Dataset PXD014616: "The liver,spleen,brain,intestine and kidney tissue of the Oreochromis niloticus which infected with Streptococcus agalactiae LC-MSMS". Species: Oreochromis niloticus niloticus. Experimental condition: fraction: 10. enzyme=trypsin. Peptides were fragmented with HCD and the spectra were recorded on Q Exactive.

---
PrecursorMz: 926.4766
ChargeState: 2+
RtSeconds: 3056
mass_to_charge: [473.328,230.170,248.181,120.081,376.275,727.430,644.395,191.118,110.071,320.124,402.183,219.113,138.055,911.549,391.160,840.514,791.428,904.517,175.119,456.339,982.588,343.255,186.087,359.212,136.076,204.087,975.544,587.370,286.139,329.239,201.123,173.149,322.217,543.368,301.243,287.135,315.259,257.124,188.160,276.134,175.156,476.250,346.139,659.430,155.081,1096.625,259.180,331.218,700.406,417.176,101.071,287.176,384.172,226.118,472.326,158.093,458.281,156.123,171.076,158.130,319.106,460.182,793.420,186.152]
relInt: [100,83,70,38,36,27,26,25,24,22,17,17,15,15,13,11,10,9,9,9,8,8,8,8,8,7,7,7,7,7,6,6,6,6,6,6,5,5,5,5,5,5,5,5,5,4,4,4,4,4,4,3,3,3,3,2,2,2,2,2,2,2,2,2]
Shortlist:
1. AFGDLSTNAAIM[+15.9949]GNPK[+229.1629]	almost certain
Chemical formula: C77[13C]4H131N20[15N]O26S
Precursor mass error: -0.7 ppm
Species: Oreochromis niloticus
Marked peaks: 120.08 immonium F, 191.12 a2, 219.11 b2, 230.17 whole tag, 257.12 internal-NAA, 276.13 b3, 286.14 internal-GDL, 287.14 internal-TNA, 319.11 internal-M[+15.9949]GN, 320.12 internal-FGD, 376.28 y1, 391.16 b4, 473.33 y2, 587.37 y3, 644.40 y4, 727.43 y5-64, 791.43 y5, 840.51 y6-64, 904.52 y6, 911.55 y7-64, 975.54 y7, 982.59 y8-64, 1096.63 y9-64